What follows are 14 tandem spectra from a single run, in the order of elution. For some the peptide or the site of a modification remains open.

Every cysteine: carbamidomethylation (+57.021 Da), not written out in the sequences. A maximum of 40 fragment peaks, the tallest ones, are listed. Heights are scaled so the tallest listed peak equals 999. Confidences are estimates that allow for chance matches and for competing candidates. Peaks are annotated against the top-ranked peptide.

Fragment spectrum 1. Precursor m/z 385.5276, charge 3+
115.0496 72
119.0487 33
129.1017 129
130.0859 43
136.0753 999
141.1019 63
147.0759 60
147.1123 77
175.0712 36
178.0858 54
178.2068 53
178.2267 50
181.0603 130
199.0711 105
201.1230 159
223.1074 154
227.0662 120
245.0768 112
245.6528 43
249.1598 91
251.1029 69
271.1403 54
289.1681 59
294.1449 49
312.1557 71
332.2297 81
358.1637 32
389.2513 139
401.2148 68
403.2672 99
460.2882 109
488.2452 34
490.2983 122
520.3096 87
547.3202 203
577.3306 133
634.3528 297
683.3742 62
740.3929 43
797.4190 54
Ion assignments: 147.11: y1; 389.25: y2; 460.29: y3; 547.32: y4; 634.35: y5; 797.42: y6; 245.08: b2; 358.16: b3; 129.10: y1-H2O; 130.09: y1-NH3; 227.07: b2-H2O; 147.08: internal-SS-CO; 175.07: internal-SS; 223.11: internal-YS-CO; 251.10: internal-YS; 401.21: internal-SAK[GG]; 488.25: internal-SSAK[GG]; 136.08: imm. Y
Candidate: EDIYSSAK[GG]K [0.99]
Calculated monoisotopic mass: 1153.5615 Da | Mass error: -0.5 ppm | From protein: Estradiol 17-beta-dehydrogenase 11 (HSD17B11, Q8NBQ5) | Residues: 98-106

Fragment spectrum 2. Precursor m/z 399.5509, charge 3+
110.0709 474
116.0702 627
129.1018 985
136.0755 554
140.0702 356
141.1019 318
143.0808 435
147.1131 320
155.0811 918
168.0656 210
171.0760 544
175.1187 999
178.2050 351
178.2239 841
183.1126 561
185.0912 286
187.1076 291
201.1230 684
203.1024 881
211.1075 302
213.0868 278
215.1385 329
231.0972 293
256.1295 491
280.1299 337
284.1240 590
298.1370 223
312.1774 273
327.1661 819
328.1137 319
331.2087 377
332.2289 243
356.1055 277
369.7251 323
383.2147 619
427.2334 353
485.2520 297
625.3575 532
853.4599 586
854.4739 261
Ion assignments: 175.12: y1; 312.18: y2; 383.21: y3; 625.36: y4; 369.73: y5²⁺; 853.46: y6; 427.23: y6²⁺; 231.10: b2; 213.09: b2-H2O; 203.10: a2; 110.07: imm. H
Candidate: TEIDLK[GG]AHR [0.99]
Calculated monoisotopic mass: 1195.6309 Da | Mass error: -0.1 ppm | From protein: E3 ubiquitin-protein ligase ZNF598 (ZNF598, Q86UK7) | Residues: 258-266

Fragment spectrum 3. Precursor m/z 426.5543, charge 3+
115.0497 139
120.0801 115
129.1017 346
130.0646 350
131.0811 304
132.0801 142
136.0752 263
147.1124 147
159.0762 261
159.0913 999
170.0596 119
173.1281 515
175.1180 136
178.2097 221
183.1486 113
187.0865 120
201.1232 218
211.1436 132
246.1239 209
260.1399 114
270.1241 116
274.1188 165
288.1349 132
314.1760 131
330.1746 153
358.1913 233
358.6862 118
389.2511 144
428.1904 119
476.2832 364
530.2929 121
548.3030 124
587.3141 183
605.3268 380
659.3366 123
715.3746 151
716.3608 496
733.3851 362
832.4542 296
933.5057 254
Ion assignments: 147.11: y1; 389.25: y2; 476.28: y3; 605.33: y4; 733.39: y5; 832.45: y6; 933.51: y7; 159.08: b2; 129.10: y1-H2O; 587.31: y4-H2O; 715.37: y5-H2O; 716.36: y5-NH3; 358.19: y5-H2O²⁺; 358.69: y5-NH3²⁺; 428.19: b4-H2O; 131.08: a2; 173.13: internal-TV-CO; 201.12: internal-TV; 246.12: internal-SW-CO; 260.14: internal-WT-CO; 270.12: internal-WT-H2O; 274.12: internal-SW; 288.13: internal-WT; 159.09: imm. W
Candidate: ASWTVQESK[GG]K [0.99]
Calculated monoisotopic mass: 1276.6412 Da | Mass error: -0.1 ppm | From protein: E3 ubiquitin-protein ligase RNF213 (RNF213, Q63HN8) | Residues: 81-90

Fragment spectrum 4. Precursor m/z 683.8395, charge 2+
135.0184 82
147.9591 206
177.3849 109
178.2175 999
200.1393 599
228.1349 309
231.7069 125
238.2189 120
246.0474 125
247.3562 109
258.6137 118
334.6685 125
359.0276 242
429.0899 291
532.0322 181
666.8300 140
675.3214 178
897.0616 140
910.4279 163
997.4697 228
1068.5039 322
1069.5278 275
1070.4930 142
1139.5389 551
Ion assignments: 910.43: y7; 997.47: y8; 1068.50: y9; 1139.54: y10; 228.13: b2; 200.14: a2; 675.32: p-NH3²⁺
Candidate: NIAASGK[GG]FSSDR [0.90]
Calculated monoisotopic mass: 1365.6637 Da | Mass error: +0.6 ppm | From protein: Glycogen phosphorylase, liver form (PYGL, P06737) | Residues: 805-816

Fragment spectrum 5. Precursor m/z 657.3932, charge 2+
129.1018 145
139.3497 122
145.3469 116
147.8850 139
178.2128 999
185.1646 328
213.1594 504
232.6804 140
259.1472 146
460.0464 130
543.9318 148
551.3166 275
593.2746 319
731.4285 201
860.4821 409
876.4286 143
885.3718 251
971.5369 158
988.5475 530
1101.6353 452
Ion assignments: 731.43: y5; 860.48: y6; 988.55: y7; 1101.64: y8; 551.32: y8²⁺; 213.16: b2; 129.10: y1-H2O; 185.16: a2
Candidate: VLIQEK[GG]TQLK [0.85]
Calculated monoisotopic mass: 1312.7715 Da | Mass error: +0.3 ppm | From protein: Isoleucine--tRNA ligase, cytoplasmic (IARS1, P41252) | Residues: 1052-1061

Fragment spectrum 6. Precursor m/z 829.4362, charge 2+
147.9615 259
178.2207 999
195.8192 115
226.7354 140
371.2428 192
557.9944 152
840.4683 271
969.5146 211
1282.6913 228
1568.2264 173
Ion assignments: 371.24: y3; 840.47: y8; 969.51: y9; 1282.69: y11
Candidate: EFVAK[GG]EGQGNLPVR [0.90]
Calculated monoisotopic mass: 1656.8584 Da | Mass error: -0.3 ppm | From protein: NEDD8-activating enzyme E1 regulatory subunit (NAE1, Q13564) | Residues: 313-326

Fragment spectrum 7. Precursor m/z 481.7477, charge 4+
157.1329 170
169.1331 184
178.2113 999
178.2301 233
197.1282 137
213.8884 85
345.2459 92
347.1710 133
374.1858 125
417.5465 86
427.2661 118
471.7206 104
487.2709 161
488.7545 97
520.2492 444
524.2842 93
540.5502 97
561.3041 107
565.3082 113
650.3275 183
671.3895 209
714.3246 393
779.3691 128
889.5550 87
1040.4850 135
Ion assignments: 714.32: y6; 471.72: y8²⁺; 520.25: y9²⁺; 347.17: y9³⁺; 427.27: b3; 671.39: b5; 650.33: y6-CH4SO; 779.37: y7-CH4SO; 157.13: a2; 487.27: internal-LK[GG]M
Candidate: ALK[GG]MIVDPVEPHGEM[Oxidation]K [0.90]
Calculated monoisotopic mass: 1922.9594 Da | Mass error: +1.2 ppm | From protein: Transcription intermediary factor 1-beta (TRIM28, Q13263) | Residues: 375-390

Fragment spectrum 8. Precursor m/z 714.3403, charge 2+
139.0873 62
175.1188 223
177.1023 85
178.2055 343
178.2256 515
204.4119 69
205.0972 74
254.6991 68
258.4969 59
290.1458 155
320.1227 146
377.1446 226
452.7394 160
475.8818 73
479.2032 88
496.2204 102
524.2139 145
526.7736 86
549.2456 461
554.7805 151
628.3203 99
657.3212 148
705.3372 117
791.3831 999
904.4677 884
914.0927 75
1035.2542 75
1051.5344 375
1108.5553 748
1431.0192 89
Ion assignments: 175.12: y1; 290.15: y2; 549.25: y4; 791.38: y5; 904.47: y6; 452.74: y6²⁺; 1051.53: y7; 1108.56: y8; 554.78: y8²⁺; 628.32: y9²⁺; 320.12: b3; 377.14: b4; 524.21: b5; 496.22: a5; 705.34: p-H2O²⁺; 177.10: internal-GF-CO; 205.10: internal-GF
Candidate: DGFGFIK[GG]CVDR [0.99]
Calculated monoisotopic mass: 1426.6663 Da | Mass error: -0.2 ppm | From protein: Cold shock domain-containing protein E1 (CSDE1, O75534) | Residues: 358-368

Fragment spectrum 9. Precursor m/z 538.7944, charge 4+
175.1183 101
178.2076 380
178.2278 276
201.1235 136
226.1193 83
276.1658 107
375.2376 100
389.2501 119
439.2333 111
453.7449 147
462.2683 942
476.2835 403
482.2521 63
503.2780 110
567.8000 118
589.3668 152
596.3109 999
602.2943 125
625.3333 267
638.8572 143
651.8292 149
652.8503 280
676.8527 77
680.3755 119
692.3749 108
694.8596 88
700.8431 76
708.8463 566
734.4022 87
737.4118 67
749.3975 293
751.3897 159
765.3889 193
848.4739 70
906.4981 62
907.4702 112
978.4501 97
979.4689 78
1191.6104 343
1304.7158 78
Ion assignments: 389.25: y2; 476.28: y3; 589.37: y4; 749.40: y5; 848.47: y6; 453.74: b8²⁺; 503.28: b9²⁺; 567.80: b10²⁺; 1191.61: b11; 596.31: b11²⁺; 1304.72: b12; 652.85: b12²⁺; 201.12: a2
Candidate: DLGHDRVLVEGIVCISK[GG]K [0.98]
Calculated monoisotopic mass: 2151.1470 Da | Mass error: +0.7 ppm | From protein: E3 ubiquitin-protein ligase RNF213 (RNF213, Q63HN8) | Residues: 425-442

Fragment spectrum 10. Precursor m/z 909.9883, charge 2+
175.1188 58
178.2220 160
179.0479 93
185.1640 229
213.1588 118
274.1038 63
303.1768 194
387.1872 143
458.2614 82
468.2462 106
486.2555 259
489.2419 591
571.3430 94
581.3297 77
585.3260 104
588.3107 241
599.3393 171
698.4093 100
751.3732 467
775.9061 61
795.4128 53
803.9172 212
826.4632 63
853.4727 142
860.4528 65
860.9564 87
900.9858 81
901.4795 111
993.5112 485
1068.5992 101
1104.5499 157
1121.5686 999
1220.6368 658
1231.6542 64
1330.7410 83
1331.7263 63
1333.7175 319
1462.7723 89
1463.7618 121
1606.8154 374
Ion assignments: 175.12: y1; 303.18: y3; 489.24: y5; 588.31: y6; 751.37: y7; 993.51: y8; 1121.57: y9; 1220.64: y10; 1333.72: y11; 1462.77: y12; 1606.82: y14; 803.92: y14²⁺; 860.45: y15²⁺; 213.16: b2; 486.26: b5; 599.34: b6; 698.41: b7; 826.46: b8; 1068.60: b9; 1231.65: b10; 1330.74: b11; 1104.55: y9-NH3; 468.25: b5-H2O; 581.33: b6-H2O; 185.16: a2; 458.26: a5; 571.34: a6; 900.99: p-H2O²⁺; 901.48: p-NH3²⁺; 274.10: internal-GSE; 387.19: internal-IGSE; 860.96: y15²⁺+i
Candidate: VIGSELVQK[GG]YVGEGAR [0.99]
Calculated monoisotopic mass: 1817.9636 Da | Mass error: -0.8 ppm | From protein: 26S proteasome regulatory subunit 7 (PSMC2, P35998) | Residues: 240-255

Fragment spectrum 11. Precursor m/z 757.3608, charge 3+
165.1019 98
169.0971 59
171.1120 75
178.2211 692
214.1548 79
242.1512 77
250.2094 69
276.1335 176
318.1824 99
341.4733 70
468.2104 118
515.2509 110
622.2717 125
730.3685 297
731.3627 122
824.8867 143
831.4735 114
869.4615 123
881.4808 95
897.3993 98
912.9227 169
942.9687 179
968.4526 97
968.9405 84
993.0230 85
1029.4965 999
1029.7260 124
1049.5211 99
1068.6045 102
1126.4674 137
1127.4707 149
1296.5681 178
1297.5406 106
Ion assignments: 622.27: y4; 897.40: y6; 1126.47: y8; 1296.57: y10; 912.92: y14²⁺; 171.11: b2; 318.18: b3; 824.89: y12-H2O²⁺; 968.45: y15-NH3²⁺; 1127.47: y8+i
Candidate: GLFQTGQK[GG]GLNDFQCWEK [0.90]
Calculated monoisotopic mass: 2269.0586 Da | Mass error: +0.9 ppm | From protein: DNA replication complex GINS protein PSF3 (GINS3, Q9BRX5) | Residues: 174-191

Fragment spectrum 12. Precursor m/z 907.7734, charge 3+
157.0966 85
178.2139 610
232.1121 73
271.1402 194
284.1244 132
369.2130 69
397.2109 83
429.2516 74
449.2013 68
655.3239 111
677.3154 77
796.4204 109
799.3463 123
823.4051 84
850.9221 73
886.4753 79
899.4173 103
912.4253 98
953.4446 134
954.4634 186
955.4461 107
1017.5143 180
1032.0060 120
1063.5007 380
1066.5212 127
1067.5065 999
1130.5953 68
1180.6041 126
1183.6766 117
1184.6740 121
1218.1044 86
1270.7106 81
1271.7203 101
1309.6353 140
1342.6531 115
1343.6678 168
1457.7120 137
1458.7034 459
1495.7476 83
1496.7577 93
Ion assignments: 899.42: y9; 1067.51: y11; 1309.64: y12; 655.32: y12²⁺; 1495.75: y14; 449.20: b4; 677.32: b6; 157.10: a2; 1496.76: y14+i
Candidate: SPYTLDSLYWSVK[GG]PASSSFGSEAK [0.85]
Calculated monoisotopic mass: 2720.2970 Da | Mass error: +0.5 ppm | From protein: Ribosomal biogenesis protein LAS1L (LAS1L, Q9Y4W2) | Residues: 528-551

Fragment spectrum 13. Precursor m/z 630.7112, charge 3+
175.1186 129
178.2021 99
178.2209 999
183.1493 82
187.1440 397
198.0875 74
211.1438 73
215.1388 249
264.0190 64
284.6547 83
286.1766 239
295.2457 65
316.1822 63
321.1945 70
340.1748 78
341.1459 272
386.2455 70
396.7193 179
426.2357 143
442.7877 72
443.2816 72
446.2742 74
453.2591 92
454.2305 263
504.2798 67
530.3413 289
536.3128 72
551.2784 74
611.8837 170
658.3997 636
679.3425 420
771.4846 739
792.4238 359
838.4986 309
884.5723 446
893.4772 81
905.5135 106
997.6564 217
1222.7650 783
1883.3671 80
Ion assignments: 175.12: y1; 530.34: y3; 658.40: y4; 771.48: y5; 386.25: y5²⁺; 884.57: y6; 442.79: y6²⁺; 997.66: y7; 1222.77: y9; 611.88: y9²⁺; 838.50: y13²⁺; 215.14: b2; 893.48: b8; 321.19: y4-NH3²⁺; 187.14: a2; 183.15: internal-LP-CO; 211.14: internal-LP; 341.15: internal-PEN; 454.23: internal-PENL; 679.34: internal-PENLPQ
Candidate: ITPENLPQILLQLK[GG]R [0.99]
Calculated monoisotopic mass: 1889.1098 Da | Mass error: +1.0 ppm | From protein: Matrin-3 (MATR3, P43243) | Residues: 133-147

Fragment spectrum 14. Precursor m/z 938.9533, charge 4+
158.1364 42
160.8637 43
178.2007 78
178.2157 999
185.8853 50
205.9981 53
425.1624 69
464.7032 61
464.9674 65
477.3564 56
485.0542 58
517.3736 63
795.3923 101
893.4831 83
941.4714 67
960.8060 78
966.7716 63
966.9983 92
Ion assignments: 795.39: y12²⁺; 893.48: y14²⁺; 967.00: y15²⁺
Candidate: SSEMNVLIPTEGGDFNEFPVPEQFKTLWNGQK[GG] [0.35] / SSEMNVLIPTEGGDFNEFPVPEQFK[GG]TLWNGQK [0.20]

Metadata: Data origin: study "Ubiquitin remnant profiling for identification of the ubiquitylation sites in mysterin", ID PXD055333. The biological source of the sample is Homo sapiens. Sample details: strain: HEK293T; material: cells; genotype: mysterin wild type overexpression; extract: K-ε-GG ubiquitin remnant peptide enrichment. Protease for the digest: trypsin. The mass spectrometer used was Orbitrap Fusion Lumos, with HCD as the fragmentation method.